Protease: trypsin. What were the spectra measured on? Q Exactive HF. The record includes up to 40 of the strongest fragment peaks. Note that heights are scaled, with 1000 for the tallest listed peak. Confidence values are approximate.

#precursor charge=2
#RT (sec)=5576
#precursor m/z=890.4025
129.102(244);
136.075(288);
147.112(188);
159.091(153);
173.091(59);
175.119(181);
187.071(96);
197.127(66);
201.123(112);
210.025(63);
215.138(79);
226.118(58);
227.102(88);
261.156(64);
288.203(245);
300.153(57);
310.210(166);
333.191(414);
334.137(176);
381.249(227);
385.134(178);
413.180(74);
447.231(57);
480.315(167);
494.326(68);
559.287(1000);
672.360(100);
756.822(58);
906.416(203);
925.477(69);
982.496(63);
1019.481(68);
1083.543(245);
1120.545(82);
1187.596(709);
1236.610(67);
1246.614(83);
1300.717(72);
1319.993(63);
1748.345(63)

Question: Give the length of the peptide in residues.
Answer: Residue count: 14.

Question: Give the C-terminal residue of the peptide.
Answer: K = lysine.

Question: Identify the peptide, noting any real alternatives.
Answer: {"EGESMYTFYLPEWK": "99%"}

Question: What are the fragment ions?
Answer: 147.112 is y1 | 333.191 is y2 | 559.287 is y4 | 982.496 is y7 | 1083.543 is y8 | 1246.614 is y9 | 187.071 is b2 | 129.102 is y1-18 | 385.134 is b4-18 | 227.102 is int(PE) | 413.180 is int(PEW) | 136.075 is imm(Y) | 159.091 is imm(W)